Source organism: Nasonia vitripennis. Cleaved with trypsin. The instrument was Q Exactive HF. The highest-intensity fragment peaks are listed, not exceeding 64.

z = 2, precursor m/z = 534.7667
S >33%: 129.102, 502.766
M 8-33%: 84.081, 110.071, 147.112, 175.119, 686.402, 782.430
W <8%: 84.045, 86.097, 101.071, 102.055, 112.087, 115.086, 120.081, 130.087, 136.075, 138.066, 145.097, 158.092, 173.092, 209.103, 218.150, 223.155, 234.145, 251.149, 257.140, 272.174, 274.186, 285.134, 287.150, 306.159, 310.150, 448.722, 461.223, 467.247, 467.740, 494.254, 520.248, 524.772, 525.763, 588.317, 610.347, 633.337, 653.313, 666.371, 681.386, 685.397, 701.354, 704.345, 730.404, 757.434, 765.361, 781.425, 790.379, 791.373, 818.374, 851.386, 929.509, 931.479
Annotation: y1-H2O (129.102), immonium H (110.071), immonium K-NH3 (84.081), y1 (147.112), immonium L/I (86.097), p-H2O^2+ (525.763), b2 (251.149), y2 (218.150), y1-NH3 (130.087), immonium E (102.055), a2 (223.155), b7 (851.386), immonium E-H2O (84.045), y8 (931.479)
Putative peptide: HLENEIDAK
Reliability: likely
Other candidates: HNLEDEIAK (long shot)
Observed mass: 1067.519 Da